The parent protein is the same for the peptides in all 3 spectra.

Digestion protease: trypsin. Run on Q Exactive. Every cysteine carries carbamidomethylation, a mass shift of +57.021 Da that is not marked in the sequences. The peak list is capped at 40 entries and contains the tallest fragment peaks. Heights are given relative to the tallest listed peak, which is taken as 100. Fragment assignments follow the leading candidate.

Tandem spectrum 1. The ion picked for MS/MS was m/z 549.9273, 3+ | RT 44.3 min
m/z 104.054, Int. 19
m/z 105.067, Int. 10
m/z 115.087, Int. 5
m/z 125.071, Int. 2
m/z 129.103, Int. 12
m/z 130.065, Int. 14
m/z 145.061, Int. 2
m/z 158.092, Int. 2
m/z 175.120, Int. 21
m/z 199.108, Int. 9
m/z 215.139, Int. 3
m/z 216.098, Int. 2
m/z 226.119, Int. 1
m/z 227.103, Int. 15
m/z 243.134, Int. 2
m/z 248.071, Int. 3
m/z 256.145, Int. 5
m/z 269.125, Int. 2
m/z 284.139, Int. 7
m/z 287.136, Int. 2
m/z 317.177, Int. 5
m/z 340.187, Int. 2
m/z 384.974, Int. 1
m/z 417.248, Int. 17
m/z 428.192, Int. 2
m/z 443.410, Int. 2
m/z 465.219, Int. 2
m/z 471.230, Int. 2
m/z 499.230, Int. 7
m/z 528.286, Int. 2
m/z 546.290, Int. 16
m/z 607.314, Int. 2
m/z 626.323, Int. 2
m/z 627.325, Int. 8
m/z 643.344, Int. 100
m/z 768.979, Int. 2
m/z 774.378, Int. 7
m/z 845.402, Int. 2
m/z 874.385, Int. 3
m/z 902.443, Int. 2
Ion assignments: 175.120 is y1, 417.248 is y3, 546.290 is y4, 643.344 is y5, 774.378 is y6, 902.443 is y8, 248.071 is b2, 874.385 is b8, 158.092 is y1-NH3, 287.136 is y2-NH3, 145.061 is internal SG, 199.108 is internal PE-CO, 215.139 is internal EI-CO, 216.098 is internal SGA, 227.103 is internal PE, 243.134 is internal EI, 256.145 is internal PW-CO, 284.139 is internal PW, 340.187 is internal PEI, 428.192 is internal PWSG, 471.230 is internal MPEI, 499.230 is internal PWSGA, 104.054 is imm M
Hits:
1. SCKPWSGAMPEIER (0.99)

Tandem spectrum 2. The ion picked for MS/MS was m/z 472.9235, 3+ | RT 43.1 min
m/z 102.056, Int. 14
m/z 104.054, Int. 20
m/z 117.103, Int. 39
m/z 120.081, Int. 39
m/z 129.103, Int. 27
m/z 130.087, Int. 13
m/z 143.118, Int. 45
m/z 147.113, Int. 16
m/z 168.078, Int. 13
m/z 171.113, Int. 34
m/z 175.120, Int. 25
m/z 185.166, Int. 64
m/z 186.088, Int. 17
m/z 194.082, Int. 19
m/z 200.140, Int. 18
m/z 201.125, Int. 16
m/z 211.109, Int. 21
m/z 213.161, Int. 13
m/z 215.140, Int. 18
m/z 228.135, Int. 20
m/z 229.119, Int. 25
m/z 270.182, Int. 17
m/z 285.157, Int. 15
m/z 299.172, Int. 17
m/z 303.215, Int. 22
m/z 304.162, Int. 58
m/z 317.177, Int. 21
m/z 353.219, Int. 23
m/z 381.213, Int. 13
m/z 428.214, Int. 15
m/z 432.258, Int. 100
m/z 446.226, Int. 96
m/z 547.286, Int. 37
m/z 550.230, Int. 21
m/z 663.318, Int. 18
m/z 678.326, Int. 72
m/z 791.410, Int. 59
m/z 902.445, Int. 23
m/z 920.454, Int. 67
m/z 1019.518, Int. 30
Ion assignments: 147.113 is y1, 303.215 is y2, 432.258 is y3, 547.286 is y4, 678.326 is y5, 791.410 is y6, 920.454 is y7, 1019.518 is y8, 228.135 is b2, 285.157 is b3, 129.103 is y1-H2O, 130.087 is y1-NH3, 902.445 is y7-H2O, 211.109 is b2-NH3, 381.213 is b4-NH3, 200.140 is a2, 143.118 is internal GL-CO, 171.113 is internal GL, 185.166 is internal LV-CO, 186.088 is internal QG, 201.125 is internal VE-CO, 213.161 is internal LV, 229.119 is internal VE, 270.182 is internal GLV, 299.172 is internal QGL, 102.056 is imm E, 104.054 is imm M
Hits:
1. VQGLVEIMDERK (0.99)

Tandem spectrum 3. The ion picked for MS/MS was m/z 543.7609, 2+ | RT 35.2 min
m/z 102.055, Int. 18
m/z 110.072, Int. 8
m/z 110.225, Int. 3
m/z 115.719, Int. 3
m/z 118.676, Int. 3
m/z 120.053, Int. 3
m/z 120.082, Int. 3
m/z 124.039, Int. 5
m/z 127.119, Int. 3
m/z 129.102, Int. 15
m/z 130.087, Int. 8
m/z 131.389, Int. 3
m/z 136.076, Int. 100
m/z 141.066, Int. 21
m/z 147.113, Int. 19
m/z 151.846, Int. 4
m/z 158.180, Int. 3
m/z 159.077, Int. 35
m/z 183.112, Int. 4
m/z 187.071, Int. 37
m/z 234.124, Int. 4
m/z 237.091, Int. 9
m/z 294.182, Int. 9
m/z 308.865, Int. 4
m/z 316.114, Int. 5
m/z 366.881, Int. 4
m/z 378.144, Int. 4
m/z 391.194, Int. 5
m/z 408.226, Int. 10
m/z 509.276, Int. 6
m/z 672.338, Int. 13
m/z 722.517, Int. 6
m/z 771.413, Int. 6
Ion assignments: 147.113 is y1, 294.182 is y2, 408.226 is y3, 509.276 is y4, 672.338 is y5, 771.413 is y6, 187.071 is b2, 316.114 is b3, 129.102 is y1-H2O, 130.087 is y1-NH3, 391.194 is y3-NH3, 159.077 is a2, 102.055 is imm E, 120.082 is imm F, 136.076 is imm Y
Hits:
1. GEEVYTNFK (0.99)

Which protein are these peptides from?
(R)-2-hydroxyglutaryl-CoA dehydratase subunit alpha (HMPREF9195_01436, A0AA87TGD5, Treponema medium).

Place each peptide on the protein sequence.
SCKPWSGAMPEIER (357-370), VQGLVEIMDERK (402-413), GEEVYTNFK (420-428).

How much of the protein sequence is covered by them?
In residues: 35 of 441, or 8%.